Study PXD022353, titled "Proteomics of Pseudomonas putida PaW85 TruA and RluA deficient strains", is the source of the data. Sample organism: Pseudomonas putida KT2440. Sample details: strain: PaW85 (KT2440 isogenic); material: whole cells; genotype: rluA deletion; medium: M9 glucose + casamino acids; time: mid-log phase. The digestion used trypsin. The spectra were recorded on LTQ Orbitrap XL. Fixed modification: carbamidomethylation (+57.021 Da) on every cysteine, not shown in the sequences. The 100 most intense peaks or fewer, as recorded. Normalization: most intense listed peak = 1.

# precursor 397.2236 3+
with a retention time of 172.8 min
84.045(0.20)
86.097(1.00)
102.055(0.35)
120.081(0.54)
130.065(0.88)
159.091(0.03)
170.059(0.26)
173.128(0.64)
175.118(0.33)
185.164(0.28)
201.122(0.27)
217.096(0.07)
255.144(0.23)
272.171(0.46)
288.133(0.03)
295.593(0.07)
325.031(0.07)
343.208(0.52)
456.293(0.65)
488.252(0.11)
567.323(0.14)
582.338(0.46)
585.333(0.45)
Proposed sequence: SLFSAVELAPR
Confidence: very strong
Modifications: none
Elemental formula: C54H88N14O16
Monoisotopic mass: 1188.6503 Da
Explained intensity: 73%
Cleavages seen: 6 of 10
Organism: Pseudomonas putida
Observed mass: 1188.649 Da
Residues the ladder does not order: S1-L2, F3-V6
Marked peaks: immonium E-H2O at 84.045, immonium L/I at 86.097, immonium E at 102.055, immonium F at 120.081, a2 at 173.128, y1 at 175.118, b2 at 201.122, y2-NH3 at 255.144, y2 at 272.171, y3 at 343.208, y4 at 456.293, b5-H2O at 488.252, y5-H2O at 567.323, y5 at 585.333